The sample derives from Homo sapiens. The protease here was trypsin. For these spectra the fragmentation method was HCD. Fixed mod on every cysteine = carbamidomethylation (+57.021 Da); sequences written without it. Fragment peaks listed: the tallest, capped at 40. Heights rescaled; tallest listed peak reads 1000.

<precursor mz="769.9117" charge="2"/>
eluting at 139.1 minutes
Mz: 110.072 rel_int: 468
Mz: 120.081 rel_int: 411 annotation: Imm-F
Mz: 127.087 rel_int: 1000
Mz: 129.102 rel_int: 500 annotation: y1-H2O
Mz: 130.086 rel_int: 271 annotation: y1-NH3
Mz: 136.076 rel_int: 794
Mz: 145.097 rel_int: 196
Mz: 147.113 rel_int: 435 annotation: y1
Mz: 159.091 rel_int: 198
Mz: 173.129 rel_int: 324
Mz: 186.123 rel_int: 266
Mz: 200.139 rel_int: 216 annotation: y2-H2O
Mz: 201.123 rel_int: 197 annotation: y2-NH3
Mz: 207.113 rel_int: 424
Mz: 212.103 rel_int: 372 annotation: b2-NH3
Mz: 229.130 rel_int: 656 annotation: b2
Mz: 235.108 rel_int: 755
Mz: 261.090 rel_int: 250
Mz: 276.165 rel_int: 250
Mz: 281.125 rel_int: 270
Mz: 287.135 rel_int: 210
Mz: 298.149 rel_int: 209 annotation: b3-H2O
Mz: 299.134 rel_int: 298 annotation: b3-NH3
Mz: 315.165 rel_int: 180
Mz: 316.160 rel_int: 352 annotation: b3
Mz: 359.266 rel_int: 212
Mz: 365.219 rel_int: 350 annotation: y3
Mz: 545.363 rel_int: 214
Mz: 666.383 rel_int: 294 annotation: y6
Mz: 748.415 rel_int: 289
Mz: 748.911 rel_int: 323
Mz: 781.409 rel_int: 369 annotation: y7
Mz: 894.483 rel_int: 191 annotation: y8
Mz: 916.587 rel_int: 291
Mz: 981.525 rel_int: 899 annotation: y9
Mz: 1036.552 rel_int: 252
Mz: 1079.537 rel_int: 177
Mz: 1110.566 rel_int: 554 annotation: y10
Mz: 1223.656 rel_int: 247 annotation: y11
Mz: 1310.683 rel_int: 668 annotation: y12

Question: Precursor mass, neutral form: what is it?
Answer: The m/z less the proton mass (1.00728), all multiplied by 2, is 1537.809 Da.

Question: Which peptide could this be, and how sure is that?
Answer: [+43.0058]-GKSLESLDTSLFAK
Estimated confidence: 99%

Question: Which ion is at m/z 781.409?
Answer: m/z 781.409 = y7; the last 7 residues (DTSLFAK), charge 1+.

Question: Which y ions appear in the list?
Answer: y1, y3, y6, y7, y8, y9, y10, y11 and y12.

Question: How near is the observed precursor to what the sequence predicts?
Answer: Taking 769.9067 as the calculated m/z, the error equals +6.5 ppm.